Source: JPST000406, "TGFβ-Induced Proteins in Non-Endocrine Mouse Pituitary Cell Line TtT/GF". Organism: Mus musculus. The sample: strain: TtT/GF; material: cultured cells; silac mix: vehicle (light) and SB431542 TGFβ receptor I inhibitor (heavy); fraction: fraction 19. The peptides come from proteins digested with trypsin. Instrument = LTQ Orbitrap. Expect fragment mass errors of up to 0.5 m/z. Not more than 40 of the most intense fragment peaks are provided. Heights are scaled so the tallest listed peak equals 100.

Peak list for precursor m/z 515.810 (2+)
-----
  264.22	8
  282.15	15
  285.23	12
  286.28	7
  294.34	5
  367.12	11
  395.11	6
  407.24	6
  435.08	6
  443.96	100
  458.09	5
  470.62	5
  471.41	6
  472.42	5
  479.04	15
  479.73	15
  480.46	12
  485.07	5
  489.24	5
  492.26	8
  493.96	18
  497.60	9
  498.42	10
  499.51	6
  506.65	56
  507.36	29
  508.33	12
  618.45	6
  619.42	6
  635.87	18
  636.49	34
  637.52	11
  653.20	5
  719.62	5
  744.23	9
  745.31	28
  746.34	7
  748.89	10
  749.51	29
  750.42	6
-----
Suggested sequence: SGHIQTLLR[Label:13C(6)]
ID confidence: 0.99
Also possible: none
Backbone bonds with an ion: 6 of 8
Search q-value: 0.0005
Organism: Mus musculus
Annotated peaks: b3-H2O+ = 264.22, b3+ = 282.15, y2+ = 294.34, b4+ = 395.11, y3+ = 407.24, y7++ = 443.96, parent-H2O++ = 506.65, y4+ = 508.33, y5-H2O+ = 618.45, y5-NH3+ = 619.42, y5+ = 636.49, y5+ 13C = 637.52, y6+ = 749.51, y6+ 13C = 750.42